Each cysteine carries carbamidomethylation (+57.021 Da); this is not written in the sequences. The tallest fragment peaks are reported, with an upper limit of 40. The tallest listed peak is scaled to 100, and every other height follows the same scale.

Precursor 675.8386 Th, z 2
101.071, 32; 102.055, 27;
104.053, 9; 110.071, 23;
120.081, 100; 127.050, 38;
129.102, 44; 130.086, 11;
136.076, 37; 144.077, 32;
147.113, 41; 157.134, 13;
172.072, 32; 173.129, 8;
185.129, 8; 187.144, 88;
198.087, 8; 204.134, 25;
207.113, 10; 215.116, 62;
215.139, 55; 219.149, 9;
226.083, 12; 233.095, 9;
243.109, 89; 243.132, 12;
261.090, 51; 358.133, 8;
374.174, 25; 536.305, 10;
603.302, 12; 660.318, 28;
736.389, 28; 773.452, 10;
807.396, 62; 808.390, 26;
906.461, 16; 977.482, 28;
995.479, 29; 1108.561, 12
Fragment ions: 120.081 is immonium F; 243.109 is internal-GGGA; 215.116 is y2-NH3; 807.396 is y8; 261.090 is b2; 172.072 is internal-GGG; 660.318 is y7; 977.482 is y10; 102.055 is immonium E; 808.390 is y8 iso1; 374.174 is b3; 906.461 is y9; 603.302 is y6; 233.095 is a2; 104.053 is immonium M
Sequence: MEIAVFGGGAWGR
Assignment confidence: 90%
Molecular formula: C61H91N17O16S
Calculated monoisotopic mass: 1349.6550 Da
Precursor mass error: +5.6 ppm
Share of listed intensity explained: 49%
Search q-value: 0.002
Source protein: Glycerol-3-phosphate dehydrogenase [NAD(P)+] (gpsA, O25614)
Measured neutral mass: 1349.663 Da

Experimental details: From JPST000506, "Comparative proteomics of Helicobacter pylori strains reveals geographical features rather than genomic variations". The sample: organism: Helicobacter pylori. The protein sample was treated with trypsin for digestion.